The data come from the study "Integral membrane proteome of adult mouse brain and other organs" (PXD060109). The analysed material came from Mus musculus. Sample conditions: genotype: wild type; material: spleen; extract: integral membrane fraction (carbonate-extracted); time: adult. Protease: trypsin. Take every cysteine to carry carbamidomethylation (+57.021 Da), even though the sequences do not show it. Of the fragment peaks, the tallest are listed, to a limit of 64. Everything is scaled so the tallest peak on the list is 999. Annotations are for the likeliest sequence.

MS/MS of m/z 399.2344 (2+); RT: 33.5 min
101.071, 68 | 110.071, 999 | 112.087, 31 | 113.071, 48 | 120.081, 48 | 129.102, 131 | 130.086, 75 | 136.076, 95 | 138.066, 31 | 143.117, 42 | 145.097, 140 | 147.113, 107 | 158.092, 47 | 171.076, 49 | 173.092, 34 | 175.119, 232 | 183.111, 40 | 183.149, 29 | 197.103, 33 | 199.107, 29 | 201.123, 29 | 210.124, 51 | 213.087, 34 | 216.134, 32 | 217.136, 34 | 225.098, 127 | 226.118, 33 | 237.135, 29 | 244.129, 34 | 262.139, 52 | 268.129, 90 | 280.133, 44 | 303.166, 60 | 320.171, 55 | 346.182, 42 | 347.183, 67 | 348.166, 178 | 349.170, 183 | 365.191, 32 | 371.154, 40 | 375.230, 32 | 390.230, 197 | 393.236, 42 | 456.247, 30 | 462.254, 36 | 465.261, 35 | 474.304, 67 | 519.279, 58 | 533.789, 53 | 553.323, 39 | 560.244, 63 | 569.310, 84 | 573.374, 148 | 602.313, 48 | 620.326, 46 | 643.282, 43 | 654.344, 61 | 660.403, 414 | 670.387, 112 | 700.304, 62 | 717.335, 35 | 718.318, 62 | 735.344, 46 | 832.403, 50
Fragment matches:
mz,ion
110.071,immonium H
660.403,y6
175.119,y1
390.230,precursor-H2O²⁺
573.374,y5
225.098,b2
474.304,y4
158.092,y1-NH3
183.111,internal SI-H2O
197.103,a2
375.230,y3
112.087,immonium R-NH3
201.123,internal SI
Peptide call: HSVVSIR
Assignment confidence: very strong, 99%
Modified residues: none | Elemental formula: C34H60N12O10 | Theoretical neutral mass: 796.4555 Da | Mass error: -1.6 ppm | Matched intensity: 44% | Bonds covered: 5 of 6 | Neutral mass: 796.454 Da | Stretches of unproven order: S5-I6